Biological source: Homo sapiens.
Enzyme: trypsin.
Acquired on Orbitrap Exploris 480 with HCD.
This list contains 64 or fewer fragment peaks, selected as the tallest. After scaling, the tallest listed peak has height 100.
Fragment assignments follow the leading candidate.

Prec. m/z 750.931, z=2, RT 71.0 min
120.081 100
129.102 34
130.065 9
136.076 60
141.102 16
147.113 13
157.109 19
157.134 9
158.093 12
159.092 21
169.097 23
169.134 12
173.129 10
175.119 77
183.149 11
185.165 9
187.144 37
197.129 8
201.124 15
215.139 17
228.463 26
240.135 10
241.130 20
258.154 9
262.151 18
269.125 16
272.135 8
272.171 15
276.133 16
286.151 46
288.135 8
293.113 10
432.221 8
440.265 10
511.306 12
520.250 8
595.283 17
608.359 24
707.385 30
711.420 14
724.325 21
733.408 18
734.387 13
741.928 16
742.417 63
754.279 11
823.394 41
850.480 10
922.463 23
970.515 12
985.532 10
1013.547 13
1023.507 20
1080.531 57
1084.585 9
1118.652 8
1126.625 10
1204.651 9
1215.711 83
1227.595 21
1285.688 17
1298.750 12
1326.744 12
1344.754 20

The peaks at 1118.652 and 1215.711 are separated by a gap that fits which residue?
Delta = 97.059; match: proline (P) (residue mass 97.053).

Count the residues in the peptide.
The peptide is 13 residues long.

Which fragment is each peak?
175.119 y1 +R
511.306 y9++
1118.652 y10 +P
1215.711 y11 +P
608.359 y11++
1344.754 y12 +E
286.151 b2 +RE
850.480 b8
1013.547 b9 +Y
1126.625 b10 +L
1326.744 b12 +SL
157.109 y1-H2O
158.093 y1-NH3
269.125 b2-NH3
258.154 a2
1298.750 a12
741.928 precursor-H2O++
742.417 precursor-NH3++
136.076 immonium Y

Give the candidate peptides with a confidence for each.
REPPSLLGYLSLR
Confidence: 99%